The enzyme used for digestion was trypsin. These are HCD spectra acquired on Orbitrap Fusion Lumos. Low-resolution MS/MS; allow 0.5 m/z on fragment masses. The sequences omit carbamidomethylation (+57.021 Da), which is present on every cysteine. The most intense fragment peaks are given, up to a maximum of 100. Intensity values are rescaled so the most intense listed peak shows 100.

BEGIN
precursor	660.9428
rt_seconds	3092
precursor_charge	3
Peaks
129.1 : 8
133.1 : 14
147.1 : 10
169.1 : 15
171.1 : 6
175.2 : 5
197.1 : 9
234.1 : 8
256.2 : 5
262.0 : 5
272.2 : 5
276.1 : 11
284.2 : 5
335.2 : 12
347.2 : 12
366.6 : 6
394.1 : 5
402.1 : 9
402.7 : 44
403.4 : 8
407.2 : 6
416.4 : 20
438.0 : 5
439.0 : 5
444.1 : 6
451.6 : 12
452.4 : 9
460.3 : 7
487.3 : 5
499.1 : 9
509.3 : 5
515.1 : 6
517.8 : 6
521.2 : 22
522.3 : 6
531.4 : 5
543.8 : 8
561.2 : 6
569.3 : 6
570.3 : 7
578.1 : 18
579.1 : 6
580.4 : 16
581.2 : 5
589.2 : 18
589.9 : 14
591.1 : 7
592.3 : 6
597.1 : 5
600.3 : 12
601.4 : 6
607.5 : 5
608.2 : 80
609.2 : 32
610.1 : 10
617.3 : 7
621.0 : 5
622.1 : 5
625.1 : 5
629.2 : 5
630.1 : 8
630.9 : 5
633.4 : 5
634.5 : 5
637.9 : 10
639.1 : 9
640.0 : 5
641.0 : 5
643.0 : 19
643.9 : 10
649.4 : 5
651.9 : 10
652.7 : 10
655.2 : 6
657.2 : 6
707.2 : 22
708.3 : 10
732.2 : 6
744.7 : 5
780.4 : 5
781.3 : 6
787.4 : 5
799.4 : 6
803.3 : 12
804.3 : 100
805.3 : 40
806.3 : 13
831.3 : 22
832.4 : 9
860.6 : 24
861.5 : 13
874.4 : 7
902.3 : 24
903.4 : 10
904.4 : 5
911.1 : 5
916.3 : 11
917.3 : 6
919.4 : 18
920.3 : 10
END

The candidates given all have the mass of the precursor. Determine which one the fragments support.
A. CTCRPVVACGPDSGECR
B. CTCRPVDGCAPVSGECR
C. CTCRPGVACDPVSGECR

C, i.e. CTCRPGVACDPVSGECR.

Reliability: 99%
Ion assignments: 804.3 -> y7 | 608.2 -> y5 | 402.7 -> y7^2+ | 805.3 -> y7 isotope | 609.2 -> y5 isotope | 860.6 -> y15^2+ | 902.3 -> b8 | 521.2 -> y4 | 707.2 -> y6 | 831.3 -> b7 | 416.4 -> b7^2+ | 578.1 -> b4 | 919.4 -> y8 | 589.2 -> b10^2+ | 580.4 -> b10-18^2+ | 335.2 -> y2 | 803.3 -> a7 | 920.3 -> y8 isotope | 708.3 -> y6 isotope | 637.9 -> b11^2+ | 903.4 -> b8 isotope | 832.4 -> b7 isotope | 460.3 -> y8^2+ | 579.1 -> b4 isotope | 522.3 -> y4 isotope | 732.2 -> b6 | 657.2 -> b5-18 | 780.4 -> y14^2+ | 394.1 -> a3 | 262.0 -> b2 | 175.2 -> y1